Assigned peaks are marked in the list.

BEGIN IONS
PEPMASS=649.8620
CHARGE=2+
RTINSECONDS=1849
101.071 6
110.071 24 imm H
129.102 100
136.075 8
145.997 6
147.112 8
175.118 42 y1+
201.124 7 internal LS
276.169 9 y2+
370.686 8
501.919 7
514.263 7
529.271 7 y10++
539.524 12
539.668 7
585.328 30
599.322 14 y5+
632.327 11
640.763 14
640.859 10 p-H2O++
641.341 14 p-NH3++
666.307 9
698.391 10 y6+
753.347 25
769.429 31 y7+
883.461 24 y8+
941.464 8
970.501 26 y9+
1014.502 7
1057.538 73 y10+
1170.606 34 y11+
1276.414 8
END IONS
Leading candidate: KLSSNAVSHVTR (confidence 99%)
PTMs: none | Theoretical neutral mass: 1297.7102 Da | Error: -0.6 ppm | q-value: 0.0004 | Protein match: ATP-dependent RNA helicase DDX50 (Ddx50, Q99MJ9) | Position in protein: 608-619 | Neutral mass: 1297.709 Da | Order not shown by the fragments: S8-V10

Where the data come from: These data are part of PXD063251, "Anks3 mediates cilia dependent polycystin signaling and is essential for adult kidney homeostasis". Sample organism: Mus musculus. Sample conditions: strain: Pkd1 flox/flox; Pax8rtTA; TetOCre; material: primary kidney cell culture; extract: anti-Anks3 immunoprecipitate, 75 kDa gel band. Proteolytic enzyme: trypsin. Measurements were performed with Q Exactive Plus as the instrument.